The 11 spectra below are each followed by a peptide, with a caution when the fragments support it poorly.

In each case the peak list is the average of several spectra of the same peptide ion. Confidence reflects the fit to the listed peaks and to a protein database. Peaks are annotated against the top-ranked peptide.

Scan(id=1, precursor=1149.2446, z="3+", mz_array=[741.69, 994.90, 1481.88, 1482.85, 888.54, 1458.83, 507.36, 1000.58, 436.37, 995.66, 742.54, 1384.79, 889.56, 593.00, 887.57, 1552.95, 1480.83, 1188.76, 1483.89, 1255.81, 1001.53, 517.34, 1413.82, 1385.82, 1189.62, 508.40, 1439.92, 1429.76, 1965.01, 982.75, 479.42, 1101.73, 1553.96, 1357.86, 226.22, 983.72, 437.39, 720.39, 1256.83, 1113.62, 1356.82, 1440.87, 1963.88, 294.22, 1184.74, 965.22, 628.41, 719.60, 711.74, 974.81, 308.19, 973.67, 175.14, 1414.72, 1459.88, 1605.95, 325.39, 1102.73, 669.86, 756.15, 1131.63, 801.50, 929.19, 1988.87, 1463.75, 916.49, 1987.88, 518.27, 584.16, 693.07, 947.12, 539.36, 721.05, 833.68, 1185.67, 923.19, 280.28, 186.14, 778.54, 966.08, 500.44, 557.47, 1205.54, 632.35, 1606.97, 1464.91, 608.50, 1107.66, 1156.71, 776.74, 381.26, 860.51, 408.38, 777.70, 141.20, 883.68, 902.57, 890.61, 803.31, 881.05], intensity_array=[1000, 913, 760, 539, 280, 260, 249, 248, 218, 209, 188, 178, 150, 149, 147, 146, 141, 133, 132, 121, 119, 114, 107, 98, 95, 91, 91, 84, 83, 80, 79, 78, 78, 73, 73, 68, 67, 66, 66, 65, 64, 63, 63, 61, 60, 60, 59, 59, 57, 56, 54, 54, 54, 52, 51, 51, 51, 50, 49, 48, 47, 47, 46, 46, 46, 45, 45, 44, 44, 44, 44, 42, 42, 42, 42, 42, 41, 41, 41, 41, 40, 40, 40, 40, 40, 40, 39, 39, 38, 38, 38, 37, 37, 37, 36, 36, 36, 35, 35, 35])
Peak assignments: 175.14 [y1 +R], 517.34 [y5], 632.35 [y6 +D], 1000.58 [y10], 1101.73 [y11 +T], 1188.76 [y12 +S], 1384.79 [y14 +PV], 693.07 [y14^2+], 1481.88 [y15 +P], 741.69 [y15^2+], 1552.95 [y16 +A], 994.90 [y20^2+], 1131.63 [y23^2+ +ATT], 801.50 [b8], 888.54 [b9 +S], 1113.62 [b11 +PQ], 557.47 [b11^2+], 1184.74 [b12 +A], 593.00 [b12^2+], 1255.81 [b13 +A], 628.41 [b13^2+], 1356.82 [b14 +T], 1965.01 [b20], 500.44 [y5-NH3], 1439.92 [b15-H2O], 226.22 [a2], 860.51 [a9], 1156.71 [a12], 1429.76 [a15], 518.27 [y5 isotope], 889.56 [b9 isotope], 1001.53 [y10 isotope], 1102.73 [y11 isotope], 1185.67 [b12 isotope], 1189.62 [y12 isotope], 1256.83 [b13 isotope], 1385.82 [y14 isotope], 1482.85 [y15 isotope], 1553.96 [y16 isotope]
ID: RPSASSQSSPQAATTPPLQ(+0.98)APPVSTPALSDAAAER - 90%; else RPSASSQSSPQ(+0.98)AATTPPLQAPPVSTPALSDAAAER - 5%
These differ only in where the modification sits.
Molecular formula: C145H237N43O54
Calculated monoisotopic mass: 3444.7121 Da
Stretches of unproven order: R1-S8, P10-Q11, P16-Q19, P22-V23, P26-S29, A31-E34

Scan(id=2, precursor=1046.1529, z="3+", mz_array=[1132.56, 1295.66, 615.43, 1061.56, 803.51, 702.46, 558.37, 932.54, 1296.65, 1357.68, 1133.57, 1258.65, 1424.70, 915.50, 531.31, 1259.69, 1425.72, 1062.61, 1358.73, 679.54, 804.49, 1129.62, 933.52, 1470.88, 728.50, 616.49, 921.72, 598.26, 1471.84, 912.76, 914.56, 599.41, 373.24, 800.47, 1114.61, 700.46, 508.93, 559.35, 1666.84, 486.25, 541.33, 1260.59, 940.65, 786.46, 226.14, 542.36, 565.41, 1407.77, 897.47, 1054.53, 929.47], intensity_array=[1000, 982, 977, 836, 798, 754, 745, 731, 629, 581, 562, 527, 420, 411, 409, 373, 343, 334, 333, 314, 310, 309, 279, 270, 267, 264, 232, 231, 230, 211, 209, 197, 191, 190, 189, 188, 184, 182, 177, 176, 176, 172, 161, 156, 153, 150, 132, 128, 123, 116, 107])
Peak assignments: 558.37 [y5], 615.43 [y6 +G], 702.46 [y7 +S], 803.51 [y8 +T], 932.54 [y9 +E], 1061.56 [y10 +E], 1132.56 [y11 +A], 1295.66 [y12 +Y], 1424.70 [y13 +E], 1666.84 [y15 +NQ], 531.31 [b5], 800.47 [b8 +PAT], 915.50 [b9 +D], 508.93 [b10^2+ +T], 1129.62 [b11 +L], 565.41 [b11^2+], 1258.65 [b12 +E], 1357.68 [b13 +V], 679.54 [b13^2+], 1470.88 [b14 +L], 921.72 [b17^2+ +NQE], 373.24 [y3-NH3], 541.33 [y5-NH3], 786.46 [y8-NH3], 914.56 [y9-H2O], 1114.61 [y11-H2O], 1407.77 [y13-NH3], 897.47 [b9-H2O], 912.76 [b17-H2O^2+], 559.35 [y5 isotope], 616.49 [y6 isotope], 804.49 [y8 isotope], 933.52 [y9 isotope], 1062.61 [y10 isotope], 1133.57 [y11 isotope], 1259.69 [b12 isotope], 1296.65 [y12 isotope], 1358.73 [b13 isotope], 1471.84 [b14 isotope]
ID: SKADEPATDTLEVLNQEYAEETSGPANEK - 99%
Molecular formula: C131H206N34O55
Calculated monoisotopic mass: 3135.4368 Da
Stretches of unproven order: S1-E5, P6-T8, N15-Q16, P25-K29

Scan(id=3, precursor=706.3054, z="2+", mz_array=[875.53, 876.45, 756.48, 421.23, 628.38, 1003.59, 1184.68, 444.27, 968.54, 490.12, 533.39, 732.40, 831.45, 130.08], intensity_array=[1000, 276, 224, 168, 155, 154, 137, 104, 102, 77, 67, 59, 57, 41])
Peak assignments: 875.53 [y9], 1003.59 [y10 +Q], 876.45 [y9 isotope]
ID: SS(+79.97)GPQSGGVTPMAR - 30%; else S(+79.97)SGPQSGGVTPMAR - 25%; else another sequence or form - 45%
These differ only in where the modification sits.

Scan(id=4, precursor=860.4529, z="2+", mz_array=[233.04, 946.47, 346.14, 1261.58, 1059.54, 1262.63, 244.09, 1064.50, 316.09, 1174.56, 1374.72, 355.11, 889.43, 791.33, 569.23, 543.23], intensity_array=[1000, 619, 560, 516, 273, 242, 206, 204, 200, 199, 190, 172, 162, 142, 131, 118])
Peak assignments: 889.43 [y7], 946.47 [y8 +G], 1059.54 [y9 +I], 1174.56 [y10 +D], 1261.58 [y11 +S], 1374.72 [y12 +L], 233.04 [b2 +TM], 346.14 [b3 +L], 316.09 [y2-NH3], 1262.63 [y11 isotope]
ID: TMLLSDIGVDLTQWK - 99%
Molecular formula: C77H126N18O24S
Calculated monoisotopic mass: 1718.8913 Da
Stretches of unproven order: T1-M2, V9-K15

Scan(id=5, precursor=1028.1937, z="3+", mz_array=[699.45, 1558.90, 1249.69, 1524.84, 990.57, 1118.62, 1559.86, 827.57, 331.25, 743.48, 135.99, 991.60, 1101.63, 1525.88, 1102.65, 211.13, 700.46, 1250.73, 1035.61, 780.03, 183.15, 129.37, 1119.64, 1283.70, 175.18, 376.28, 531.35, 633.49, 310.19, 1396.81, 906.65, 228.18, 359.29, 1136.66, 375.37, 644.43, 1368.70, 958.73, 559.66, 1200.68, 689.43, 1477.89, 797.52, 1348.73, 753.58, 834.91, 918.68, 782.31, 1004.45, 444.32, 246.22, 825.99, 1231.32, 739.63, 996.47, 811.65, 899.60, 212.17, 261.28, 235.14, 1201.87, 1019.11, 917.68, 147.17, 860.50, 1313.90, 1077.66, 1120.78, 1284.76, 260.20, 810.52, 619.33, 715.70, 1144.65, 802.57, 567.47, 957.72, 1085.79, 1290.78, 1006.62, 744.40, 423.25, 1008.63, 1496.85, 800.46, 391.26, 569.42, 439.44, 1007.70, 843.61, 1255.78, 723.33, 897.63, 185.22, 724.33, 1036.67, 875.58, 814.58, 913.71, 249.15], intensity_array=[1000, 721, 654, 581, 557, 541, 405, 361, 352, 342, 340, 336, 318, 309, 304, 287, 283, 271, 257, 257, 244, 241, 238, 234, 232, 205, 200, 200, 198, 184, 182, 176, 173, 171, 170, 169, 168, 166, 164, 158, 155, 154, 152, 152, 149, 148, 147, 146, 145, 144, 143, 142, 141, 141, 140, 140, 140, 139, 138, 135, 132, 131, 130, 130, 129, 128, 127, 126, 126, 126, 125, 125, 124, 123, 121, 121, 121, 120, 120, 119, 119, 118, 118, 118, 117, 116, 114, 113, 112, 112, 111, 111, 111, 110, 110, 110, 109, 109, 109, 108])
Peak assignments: 175.18 [y1 +R], 246.22 [y2 +A], 375.37 [y3 +E], 699.45 [y6 +PNI], 827.57 [y7 +Q], 990.57 [y8 +Y], 1118.62 [y9 +Q], 1249.69 [y10 +M], 1348.73 [y11 +V], 1558.90 [y13 +PL], 780.03 [y13^2+], 531.35 [b5], 644.43 [b6 +I], 743.48 [b7 +V], 906.65 [b8 +Y], 1035.61 [b9 +E], 1136.66 [b10 +T], 1283.70 [b11 +F], 1396.81 [b12 +L], 1524.84 [b13 +Q], 811.65 [b14^2+ +P], 917.68 [b16^2+ +LV], 228.18 [y2-H2O], 810.52 [y7-NH3], 1101.63 [y9-NH3], 802.57 [b14-H2O^2+], 135.99 [imm. Y], 700.46 [y6 isotope], 744.40 [b7 isotope], 991.60 [y8 isotope], 1036.67 [b9 isotope], 1250.73 [y10 isotope], 1284.76 [b11 isotope], 1525.88 [b13 isotope], 1559.86 [y13 isotope]
ID: TRGTDIVYETFLQPLVMQYQPNIEAR - 99%
Molecular formula: C138H216N36O42S
Calculated monoisotopic mass: 3081.5594 Da
Stretches of unproven order: T1-D5, P21-I23

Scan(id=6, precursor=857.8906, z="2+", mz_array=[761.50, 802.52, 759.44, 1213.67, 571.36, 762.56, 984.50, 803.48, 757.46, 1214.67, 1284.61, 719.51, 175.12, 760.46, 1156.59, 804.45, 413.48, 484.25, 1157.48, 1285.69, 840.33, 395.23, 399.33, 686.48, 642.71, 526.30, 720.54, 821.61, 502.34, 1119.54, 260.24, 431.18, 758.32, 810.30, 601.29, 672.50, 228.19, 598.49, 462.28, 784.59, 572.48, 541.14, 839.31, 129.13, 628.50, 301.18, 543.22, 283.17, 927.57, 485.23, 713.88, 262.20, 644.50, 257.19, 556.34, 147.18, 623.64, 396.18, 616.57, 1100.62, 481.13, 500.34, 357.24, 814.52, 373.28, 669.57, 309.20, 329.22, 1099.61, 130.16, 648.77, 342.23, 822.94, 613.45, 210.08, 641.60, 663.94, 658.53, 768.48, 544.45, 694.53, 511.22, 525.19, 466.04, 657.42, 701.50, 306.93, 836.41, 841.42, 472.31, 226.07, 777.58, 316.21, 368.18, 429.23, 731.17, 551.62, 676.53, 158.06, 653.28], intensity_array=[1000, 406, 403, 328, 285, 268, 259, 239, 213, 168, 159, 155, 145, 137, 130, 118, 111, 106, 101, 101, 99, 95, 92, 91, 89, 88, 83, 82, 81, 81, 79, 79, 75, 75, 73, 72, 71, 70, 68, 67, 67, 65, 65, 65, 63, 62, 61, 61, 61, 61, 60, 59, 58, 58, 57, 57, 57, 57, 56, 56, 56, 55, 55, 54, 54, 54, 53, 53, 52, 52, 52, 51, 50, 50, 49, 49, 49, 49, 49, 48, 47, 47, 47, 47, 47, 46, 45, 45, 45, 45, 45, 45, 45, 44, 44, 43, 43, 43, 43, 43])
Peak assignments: 329.22 [y3 +GPR], 571.36 [y7], 686.48 [y8 +D], 757.46 [y9 +A], 927.57 [y11 +AV], 984.50 [y12 +G], 1099.61 [y13 +D], 1156.59 [y14 +G], 1213.67 [y15 +G], 1284.61 [y16 +A], 642.71 [y16^2+], 431.18 [b6], 502.34 [b7 +A], 228.19 [b3-H2O], 342.23 [b5-H2O], 484.25 [b7-H2O], 147.18 [a2], 175.12 [b2 or y1], 572.48 [y7 isotope], 758.32 [y9 isotope], 1157.48 [y14 isotope], 1214.67 [y15 isotope], 1285.69 [y16 isotope]
ID: SSAGGAAGGDGAVADGGGAGPR - 99%
Molecular formula: C66H107N25O29
Calculated monoisotopic mass: 1713.7667 Da
Stretches of unproven order: S1-A6, A12-V13, G16-A19, G20-R22

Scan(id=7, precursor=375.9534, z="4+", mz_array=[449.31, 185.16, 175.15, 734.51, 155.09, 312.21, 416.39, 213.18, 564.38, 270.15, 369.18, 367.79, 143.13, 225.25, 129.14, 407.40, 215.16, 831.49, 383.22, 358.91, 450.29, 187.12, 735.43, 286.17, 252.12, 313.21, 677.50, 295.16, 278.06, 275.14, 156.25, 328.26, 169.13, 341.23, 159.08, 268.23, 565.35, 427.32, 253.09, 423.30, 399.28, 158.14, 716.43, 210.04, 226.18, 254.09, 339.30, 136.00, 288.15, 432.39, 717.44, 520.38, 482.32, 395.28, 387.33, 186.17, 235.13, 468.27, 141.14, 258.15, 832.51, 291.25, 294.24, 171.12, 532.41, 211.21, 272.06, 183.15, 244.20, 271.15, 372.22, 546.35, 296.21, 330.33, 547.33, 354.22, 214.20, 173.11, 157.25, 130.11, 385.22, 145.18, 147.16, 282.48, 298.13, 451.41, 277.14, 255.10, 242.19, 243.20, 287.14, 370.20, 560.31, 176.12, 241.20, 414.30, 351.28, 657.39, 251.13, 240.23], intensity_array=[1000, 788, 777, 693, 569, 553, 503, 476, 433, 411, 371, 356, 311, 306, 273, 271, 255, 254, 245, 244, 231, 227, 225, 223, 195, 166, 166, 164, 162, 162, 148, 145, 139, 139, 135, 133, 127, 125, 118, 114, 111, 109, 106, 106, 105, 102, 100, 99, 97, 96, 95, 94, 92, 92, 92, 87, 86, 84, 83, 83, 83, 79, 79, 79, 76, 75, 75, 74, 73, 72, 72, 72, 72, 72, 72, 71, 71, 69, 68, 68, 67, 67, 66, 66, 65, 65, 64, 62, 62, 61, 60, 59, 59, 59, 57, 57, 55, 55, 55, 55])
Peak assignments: 175.15 [y1 +R], 312.21 [y2 +H], 449.31 [y3 +H], 225.25 [y3^2+], 564.38 [y4 +D], 677.50 [y5 +L], 339.30 [y5^2+], 734.51 [y6 +G], 367.79 [y6^2+], 831.49 [y7 +P], 416.39 [y7^2+], 213.18 [b2 +VI], 427.32 [b4 +VD], 158.14 [y1-NH3], 295.16 [y2-NH3], 546.35 [y4-H2O], 716.43 [y6-H2O], 185.16 [a2], 399.28 [a4], 450.29 [y3 isotope], 565.35 [y4 isotope], 735.43 [y6 isotope], 832.51 [y7 isotope]
ID: VIVDATAPGLDHHR - 99%
Molecular formula: C65H105N21O20
Calculated monoisotopic mass: 1499.7845 Da
Stretches of unproven order: V1-I2, V3-D4, A5-A7

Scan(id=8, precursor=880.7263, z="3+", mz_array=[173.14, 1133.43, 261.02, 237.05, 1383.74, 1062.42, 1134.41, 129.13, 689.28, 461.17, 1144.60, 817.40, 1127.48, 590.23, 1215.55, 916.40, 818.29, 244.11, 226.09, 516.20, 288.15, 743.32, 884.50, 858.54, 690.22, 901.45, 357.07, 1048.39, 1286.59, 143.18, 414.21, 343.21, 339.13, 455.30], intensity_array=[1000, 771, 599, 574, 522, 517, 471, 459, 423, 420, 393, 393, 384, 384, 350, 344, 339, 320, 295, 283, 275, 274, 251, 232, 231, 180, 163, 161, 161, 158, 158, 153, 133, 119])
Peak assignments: 261.02 [y2 +NK], 461.17 [y4 +AE], 590.23 [y5 +E], 689.28 [y6 +V], 818.29 [y7 +E], 1062.42 [y9 +DE], 1133.43 [y10 +A], 288.15 [b3 +SIS], 129.13 [y1-H2O], 244.11 [y2-NH3], 743.32 [y14-H2O^2+], 858.54 [y17-NH3^2+], 357.07 [b4-H2O], 1048.39 [b11-H2O], 173.14 [a2], 690.22 [y6 isotope], 1134.41 [y10 isotope]
ID: SISSESSTEASAAADIADEEVEAENK - 90%
Molecular formula: C105H170N28O51
Calculated monoisotopic mass: 2639.1570 Da
Stretches of unproven order: S1-S3, S4-I16, D18-E19, A23-E24, N25-K26

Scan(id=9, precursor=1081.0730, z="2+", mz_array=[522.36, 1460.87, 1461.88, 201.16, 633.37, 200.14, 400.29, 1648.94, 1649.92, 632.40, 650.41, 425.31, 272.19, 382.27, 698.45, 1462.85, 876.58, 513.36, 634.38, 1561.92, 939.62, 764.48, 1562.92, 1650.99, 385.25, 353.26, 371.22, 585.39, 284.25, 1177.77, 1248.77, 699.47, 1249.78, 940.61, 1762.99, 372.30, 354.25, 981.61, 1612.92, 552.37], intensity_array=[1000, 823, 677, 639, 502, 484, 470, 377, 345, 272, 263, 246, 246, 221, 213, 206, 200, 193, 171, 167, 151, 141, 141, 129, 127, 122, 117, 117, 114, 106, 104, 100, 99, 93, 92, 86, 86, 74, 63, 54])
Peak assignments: 425.31 [y3 +YDK], 522.36 [y4 +P], 650.41 [y5 +Q], 876.58 [y7 +LI], 1177.77 [y10 +TSL], 1248.77 [y11 +A], 1460.87 [y13 +PD], 1561.92 [y14 +T], 1648.94 [y15 +S], 201.16 [b2 +SI], 272.19 [b3 +A], 400.29 [b4 +Q], 513.36 [b5 +I], 632.40 [y5-H2O], 633.37 [y5-NH3], 382.27 [b4-H2O], 634.38 [y5-NH3 isotope], 1249.78 [y11 isotope], 1461.88 [y13 isotope], 1562.92 [y14 isotope], 1649.92 [y15 isotope]
ID: SIAQISTPDATSLLIQPYDK - 99%
Molecular formula: C96H157N23O33
Calculated monoisotopic mass: 2160.1314 Da
Stretches of unproven order: S1-I2, P8-D9, T11-L13, Y18-K20

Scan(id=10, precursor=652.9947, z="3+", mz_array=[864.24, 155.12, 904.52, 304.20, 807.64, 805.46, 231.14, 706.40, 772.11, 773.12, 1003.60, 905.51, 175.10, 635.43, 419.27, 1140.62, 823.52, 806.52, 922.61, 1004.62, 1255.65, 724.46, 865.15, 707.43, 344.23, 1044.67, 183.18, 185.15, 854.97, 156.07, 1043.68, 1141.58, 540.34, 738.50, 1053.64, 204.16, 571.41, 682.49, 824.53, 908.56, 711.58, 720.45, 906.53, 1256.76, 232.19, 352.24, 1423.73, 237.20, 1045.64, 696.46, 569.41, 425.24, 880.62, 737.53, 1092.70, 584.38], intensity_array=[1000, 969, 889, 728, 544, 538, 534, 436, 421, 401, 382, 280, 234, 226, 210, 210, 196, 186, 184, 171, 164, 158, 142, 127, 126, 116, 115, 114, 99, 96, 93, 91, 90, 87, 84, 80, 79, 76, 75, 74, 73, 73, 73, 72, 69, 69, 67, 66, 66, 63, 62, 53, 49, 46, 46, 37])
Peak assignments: 175.10 [y1 +R], 304.20 [y2 +E], 419.27 [y3 +D], 635.43 [y5 +TD], 706.40 [y6 +A], 805.46 [y7 +V], 904.52 [y8 +V], 1003.60 [y9 +V], 1140.62 [y10 +H], 1255.65 [y11 +D], 772.11 [y14^2+ +SSL], 807.64 [y15^2+ +A], 864.24 [y16^2+ +L], 231.14 [b2 +VM], 344.23 [b3 +L], 1053.64 [b10], 1423.73 [b14], 854.97 [y16-H2O^2+], 707.43 [y6 isotope], 806.52 [y7 isotope], 905.51 [y8 isotope], 1004.62 [y9 isotope], 1141.58 [y10 isotope], 1256.76 [y11 isotope]
ID: VMLASSLDHVVVATDDER - 99%
Molecular formula: C82H137N23O30S
Calculated monoisotopic mass: 1955.9622 Da
Stretches of unproven order: V1-M2, S5-L7

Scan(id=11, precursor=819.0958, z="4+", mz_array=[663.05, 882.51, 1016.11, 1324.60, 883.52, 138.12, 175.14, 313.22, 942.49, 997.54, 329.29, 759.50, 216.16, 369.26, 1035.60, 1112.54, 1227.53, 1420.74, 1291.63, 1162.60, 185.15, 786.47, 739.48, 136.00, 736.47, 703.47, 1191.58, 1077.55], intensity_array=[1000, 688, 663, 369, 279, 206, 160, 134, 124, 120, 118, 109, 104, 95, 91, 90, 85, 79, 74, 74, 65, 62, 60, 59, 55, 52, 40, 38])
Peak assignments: 175.14 [y1 +R], 369.26 [y3 +GH], 185.15 [y3^2+], 882.51 [y8], 997.54 [y9 +D], 1112.54 [y10 +D], 1227.53 [y11 +D], 1324.60 [y12 +P], 663.05 [y12^2+], 216.16 [b2 +SK], 329.29 [b3 +L], 1162.60 [b10], 1291.63 [b11 +E], 1420.74 [b12 +E], 136.00 [imm. Y], 883.52 [y8 isotope]
ID: SKLPYEADEEEEVDEWPDDDPTDEAGHR - 90%
Molecular formula: C138H197N35O58
Calculated monoisotopic mass: 3272.3542 Da
Stretches of unproven order: S1-K2, P4-E10, V13-W16, P21-A25, G26-H27

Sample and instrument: The sample under study is from Zea mays. The fragmentation method was HCD. The fragment scans are low resolution (about ±0.5 m/z).